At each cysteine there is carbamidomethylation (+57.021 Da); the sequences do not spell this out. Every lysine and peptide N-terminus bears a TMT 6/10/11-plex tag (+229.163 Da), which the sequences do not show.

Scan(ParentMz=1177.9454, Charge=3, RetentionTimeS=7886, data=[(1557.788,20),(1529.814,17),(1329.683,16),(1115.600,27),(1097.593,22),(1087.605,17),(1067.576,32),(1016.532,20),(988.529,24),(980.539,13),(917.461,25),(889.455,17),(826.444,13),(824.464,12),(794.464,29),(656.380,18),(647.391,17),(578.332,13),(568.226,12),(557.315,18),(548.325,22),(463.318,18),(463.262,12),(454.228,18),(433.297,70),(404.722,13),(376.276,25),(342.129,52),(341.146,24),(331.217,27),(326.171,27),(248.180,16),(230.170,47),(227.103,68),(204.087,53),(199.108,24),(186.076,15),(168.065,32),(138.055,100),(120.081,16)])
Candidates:
* TPEVTCVVVDLDPEDPEVQISWFVDGK 0.99
Modifications: only the fixed ones
Chemical formula: C153[13C]8H249N33[15N]2O51S
Calculated mass: 3530.7896 Da
Error: +7.0 ppm
Intensity explained: 59%
Bond coverage: 15 of 26
Order not fixed by the main ion series: P2-E3, T5-C6, V9-D10, L11-D12, P13-I20
Fragment ions: 376.276 y_1 +K | 433.297 y_2 +G | 548.325 y_3 +D | 647.391 y_4 +V | 794.464 y_5 +F | 980.539 y_6 +W | 1067.576 y_7 +S | 331.217 b_1 +T | 557.315 b_3 +PE | 656.380 b_4 +V | 917.461 b_6 +TC | 1016.532 b_7 +V | 1115.600 b_8 +V | 1329.683 b_10 +VD | 1557.788 b_12 +LD | 1097.593 b_8-18 | 988.529 a_7 | 1087.605 a_8 | 1529.814 a_12 | 326.171 int. PEV | 342.129 int. DPE | 454.228 int. PEVQ | 568.226 int. PEDPE | 120.081 imm. F | 230.170 tag ion

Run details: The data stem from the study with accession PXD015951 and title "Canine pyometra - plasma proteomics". Species sampled: Canis lupus familiaris. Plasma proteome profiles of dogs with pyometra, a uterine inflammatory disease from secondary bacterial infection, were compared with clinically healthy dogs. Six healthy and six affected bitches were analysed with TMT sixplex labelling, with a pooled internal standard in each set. Experimental condition: material: blood plasma. Protein cleavage by trypsin. Spectra from Q Exactive Plus.